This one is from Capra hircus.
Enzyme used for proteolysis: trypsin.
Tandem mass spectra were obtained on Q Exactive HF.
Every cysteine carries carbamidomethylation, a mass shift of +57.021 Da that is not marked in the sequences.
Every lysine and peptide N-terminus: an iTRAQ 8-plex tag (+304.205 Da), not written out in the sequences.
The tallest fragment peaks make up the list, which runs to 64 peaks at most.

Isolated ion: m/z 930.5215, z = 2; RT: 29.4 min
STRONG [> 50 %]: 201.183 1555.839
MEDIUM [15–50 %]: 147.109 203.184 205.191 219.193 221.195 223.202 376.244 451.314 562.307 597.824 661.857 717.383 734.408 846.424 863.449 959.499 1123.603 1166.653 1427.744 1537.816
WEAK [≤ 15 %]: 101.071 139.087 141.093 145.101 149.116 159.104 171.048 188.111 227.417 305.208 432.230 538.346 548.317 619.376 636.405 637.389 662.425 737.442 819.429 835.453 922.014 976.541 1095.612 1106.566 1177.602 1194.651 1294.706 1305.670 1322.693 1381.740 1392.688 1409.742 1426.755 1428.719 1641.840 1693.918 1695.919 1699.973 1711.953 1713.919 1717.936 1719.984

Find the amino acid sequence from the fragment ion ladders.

The precursor at m/z 930.5215, charge 2+, has a neutral mass of 1859.028 Da.

y series, C-terminal residue first, counted from water plus a proton (19.018):
y1 451.314: +432.296 = K(+304.21)
y2 538.346: +87.032 = S
y4 737.442: +199.096 = a gap that could be A + Q
Final y -> MH+: 1122.59 = a gap, not read here

Reading from the N-terminal end, the b series starts at a proton (1.007):
b1 376.244: +375.237 = A with the terminal +304.21
b3 619.376: +243.132 = a gap that could be R + S
b4 734.408: +115.032 = D
b5 863.449: +129.041 = E
b6 976.541: +113.092 = L/I
b7 1123.603: +147.062 = F
b8 1194.651: +71.048 = A
b9 1322.693: +128.042 = Q
b10 1409.742: +87.049 = S
The whole peptide (MH+ - H2O) lies 432.28 above the last b ion, matching K(+304.21)

Putting the steps together: A[gap 243.132]DELFAQSK. This is not a full sequence. L = Leu or Ile.

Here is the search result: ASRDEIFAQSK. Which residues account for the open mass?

243.132 = SR (calculated 243.133)
Peptide mass: 1859.036 Da (calculated).

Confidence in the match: near certain, 99%
Matched peaks: b4 at 734.41 | b5 at 863.45 | b6-NH3 at 959.50 | b5-NH3 at 846.42 | b7++ at 562.31 | y1 at 451.31 | b1 at 376.24 | b4-NH3 at 717.38 | b8++ at 597.82 | b9++ at 661.86 | b7 at 1123.60 | a9 at 1294.71 | b9 at 1322.69 | b8 at 1194.65 | a5 at 835.45 | b5++ at 432.23 | b10 at 1409.74 | b3 at 619.38 | a7 at 1095.61 | precursor-NH3++ at 922.01 | y2 at 538.35 | a10 at 1381.74 | imm Q at 101.07 | b9-NH3 at 1305.67 | b6 at 976.54 | b8-NH3 at 1177.60 | b7-NH3 at 1106.57 | y4 at 737.44 | b10-NH3 at 1392.69